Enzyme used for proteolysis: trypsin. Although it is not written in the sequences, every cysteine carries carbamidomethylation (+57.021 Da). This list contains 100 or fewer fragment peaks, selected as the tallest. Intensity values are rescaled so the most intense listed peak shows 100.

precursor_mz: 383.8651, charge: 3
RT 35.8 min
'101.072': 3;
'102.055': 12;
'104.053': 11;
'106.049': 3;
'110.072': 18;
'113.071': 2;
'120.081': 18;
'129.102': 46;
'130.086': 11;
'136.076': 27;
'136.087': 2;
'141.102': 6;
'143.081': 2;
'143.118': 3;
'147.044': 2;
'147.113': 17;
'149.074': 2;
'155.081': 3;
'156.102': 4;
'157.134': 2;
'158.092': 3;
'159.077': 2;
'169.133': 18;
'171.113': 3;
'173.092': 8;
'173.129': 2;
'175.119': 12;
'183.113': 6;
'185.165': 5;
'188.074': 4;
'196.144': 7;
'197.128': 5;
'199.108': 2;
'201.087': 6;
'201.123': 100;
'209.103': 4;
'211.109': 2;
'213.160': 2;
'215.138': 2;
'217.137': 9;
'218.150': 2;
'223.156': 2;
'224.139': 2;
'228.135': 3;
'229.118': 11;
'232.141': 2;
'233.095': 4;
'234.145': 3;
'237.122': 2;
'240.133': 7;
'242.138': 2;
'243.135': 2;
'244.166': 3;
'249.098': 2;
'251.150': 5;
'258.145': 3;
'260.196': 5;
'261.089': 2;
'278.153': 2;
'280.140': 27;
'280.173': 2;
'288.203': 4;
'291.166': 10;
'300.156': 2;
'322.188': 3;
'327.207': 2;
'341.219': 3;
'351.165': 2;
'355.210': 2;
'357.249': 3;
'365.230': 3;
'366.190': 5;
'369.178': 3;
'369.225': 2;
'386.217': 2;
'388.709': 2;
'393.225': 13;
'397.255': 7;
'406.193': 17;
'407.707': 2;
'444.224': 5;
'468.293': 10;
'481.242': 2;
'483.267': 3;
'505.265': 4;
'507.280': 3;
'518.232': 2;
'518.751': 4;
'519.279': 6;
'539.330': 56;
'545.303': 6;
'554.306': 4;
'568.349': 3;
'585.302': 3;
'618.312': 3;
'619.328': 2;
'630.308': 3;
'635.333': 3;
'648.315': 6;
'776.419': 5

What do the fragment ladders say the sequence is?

The precursor appears at m/z 383.8651 with charge 3+; its neutral mass is 1148.573 Da.

Here is the y series, read from the C-terminus and starting from water plus a proton (19.018):
y1 147.113: +128.095 = K
y2 234.145: +87.032 = S
y3 291.166: +57.021 = G
y4 406.193: +115.027 = perhaps D
y5 519.279: +113.086 = L/I
y6 648.315: +129.036 = E
y7 776.419: +128.104 = K
Subtracting the last y ion from MH+: 373.16 = an unread stretch

Together the steps give {373.16}KEL{115.027}GSK, with each open stretch written as its mass. Read L as L or I.

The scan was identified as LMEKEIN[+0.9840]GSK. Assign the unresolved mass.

373.16 = LME (calculated 373.167)
115.027 = N[+0.9840] (calculated 115.027)
Calculated mass 1148.575 Da; observed 1148.573 Da.

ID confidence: almost certain
Peak assignments: {"102.055": "Imm-E", "104.053": "Imm-M", "129.102": "y1-H2O", "130.086": "y1-NH3", "147.113": "y1", "217.137": "a2", "234.145": "y2", "291.166": "y3", "388.709": "y7^2", "406.193": "y4", "444.224": "y8-H2O^2", "518.751": "y9^2", "519.279": "y5", "630.308": "y6-H2O", "648.315": "y6", "776.419": "y7"}